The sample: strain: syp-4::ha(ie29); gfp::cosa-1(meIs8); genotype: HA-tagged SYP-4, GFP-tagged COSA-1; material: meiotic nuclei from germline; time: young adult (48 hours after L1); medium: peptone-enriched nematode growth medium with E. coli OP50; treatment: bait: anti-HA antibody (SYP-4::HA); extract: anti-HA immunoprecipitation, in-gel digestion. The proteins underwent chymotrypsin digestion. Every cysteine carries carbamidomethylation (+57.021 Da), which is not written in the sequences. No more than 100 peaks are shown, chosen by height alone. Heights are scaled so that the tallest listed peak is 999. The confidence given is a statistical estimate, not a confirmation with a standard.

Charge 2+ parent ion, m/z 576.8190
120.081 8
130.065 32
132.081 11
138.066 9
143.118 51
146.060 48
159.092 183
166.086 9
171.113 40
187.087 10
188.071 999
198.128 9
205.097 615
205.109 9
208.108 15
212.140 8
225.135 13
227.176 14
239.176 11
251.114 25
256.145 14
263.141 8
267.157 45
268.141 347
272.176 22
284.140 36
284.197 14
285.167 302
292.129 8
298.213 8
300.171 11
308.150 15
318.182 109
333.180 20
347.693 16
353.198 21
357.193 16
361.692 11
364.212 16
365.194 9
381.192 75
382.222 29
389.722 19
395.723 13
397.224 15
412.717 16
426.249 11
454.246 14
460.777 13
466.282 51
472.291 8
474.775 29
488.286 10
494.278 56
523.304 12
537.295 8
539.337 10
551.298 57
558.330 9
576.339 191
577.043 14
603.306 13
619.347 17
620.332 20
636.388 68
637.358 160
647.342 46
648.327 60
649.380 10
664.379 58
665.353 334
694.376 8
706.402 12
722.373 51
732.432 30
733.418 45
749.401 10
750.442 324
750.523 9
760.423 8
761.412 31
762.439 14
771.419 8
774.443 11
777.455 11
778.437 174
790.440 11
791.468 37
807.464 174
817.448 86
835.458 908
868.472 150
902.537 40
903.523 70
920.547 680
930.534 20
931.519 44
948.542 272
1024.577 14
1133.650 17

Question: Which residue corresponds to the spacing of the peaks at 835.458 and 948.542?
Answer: It works out to 113.084, which fits leucine or isoleucine (L/I) (residue mass 113.084).

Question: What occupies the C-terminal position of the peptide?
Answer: The residue is tryptophan (W).

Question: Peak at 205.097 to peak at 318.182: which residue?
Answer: The match is leucine or isoleucine (L/I): gap 113.085, residue mass 113.084.

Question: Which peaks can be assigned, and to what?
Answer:
205.097  y1 +W
318.182  y2 +L
488.286  y4 +IG
771.419  y6 +PW
868.472  y7 +P
1024.577  y8 +R
285.167  b2 +QR
382.222  b3 +P
665.353  b5 +PW
333.180  b5 2+
778.437  b6 +I
389.722  b6 2+
835.458  b7 +G
948.542  b8 +L
474.775  b8 2+
187.087  y1-H2O
300.171  y2-H2O
357.193  y3-H2O
267.157  b2-H2O
268.141  b2-NH3
364.212  b3-H2O
365.194  b3-NH3
647.342  b5-H2O
648.327  b5-NH3
760.423  b6-H2O
761.412  b6-NH3
817.448  b7-H2O
930.534  b8-H2O
931.519  b8-NH3
637.358  a5
750.442  a6
807.464  a7
920.547  a8
143.118  internal-IG-CO
171.113  internal-IG
256.145  internal-PW-CO
284.140  internal-PW
284.197  internal-IGL
381.192  internal-PPW
397.224  internal-PWI
454.246  internal-PWIG
494.278  internal-PPWI
537.295  internal-RPPW
551.298  internal-PPWIG
664.379  internal-PPWIGL
159.092  imm(W)

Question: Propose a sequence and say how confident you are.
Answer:
#1 QRPPWIGLW [0.99]

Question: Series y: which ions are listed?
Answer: y1, y2, y4, y6, y7 and y8.